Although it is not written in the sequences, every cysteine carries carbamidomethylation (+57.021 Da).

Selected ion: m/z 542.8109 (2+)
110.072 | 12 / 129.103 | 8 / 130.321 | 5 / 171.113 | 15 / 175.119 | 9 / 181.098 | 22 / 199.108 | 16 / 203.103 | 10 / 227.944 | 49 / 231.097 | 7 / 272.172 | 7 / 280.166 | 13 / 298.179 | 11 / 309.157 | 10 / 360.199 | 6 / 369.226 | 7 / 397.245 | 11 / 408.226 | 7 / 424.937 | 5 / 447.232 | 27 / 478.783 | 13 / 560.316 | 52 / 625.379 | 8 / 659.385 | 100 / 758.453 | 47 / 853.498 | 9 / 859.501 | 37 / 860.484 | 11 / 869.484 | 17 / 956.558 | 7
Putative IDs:
* GAPTVVISQGR [0.99]
PTMs: none; Calculated monoisotopic mass: 1083.6037 Da; Mass error: +3.3 ppm; Share of listed intensity explained: 72%; From protein: Dihydropyrimidinase-related protein 4 (Dpysl4, G5BFB4); Location: 441-451; Taxon: Heterocephalus glaber; Precursor neutral mass: 1083.607 Da; Residues the ladder does not order: G1-A2, Q9-G10
Annotated peaks:
m/z 171.113: internal PT-CO
m/z 175.119: y1
m/z 181.098: internal PT-H2O
m/z 199.108: internal PT
m/z 280.166: internal PTV-H2O
m/z 298.179: internal PTV
m/z 309.157: b4-H2O
m/z 360.199: y3
m/z 397.245: internal PTVV
m/z 408.226: b5-H2O
m/z 447.232: y4
m/z 478.783: y9^2
m/z 560.316: y5
m/z 659.385: y6
m/z 758.453: y7
m/z 859.501: y8
m/z 956.558: y9

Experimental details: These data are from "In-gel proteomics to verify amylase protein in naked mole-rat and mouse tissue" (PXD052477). The study's record names Mus musculus and Heterocephalus glaber. The sample: extract: in-gel tryptic digest. Digested with trypsin. Acquisition details: instrument Orbitrap Exploris 480, fragmentation HCD.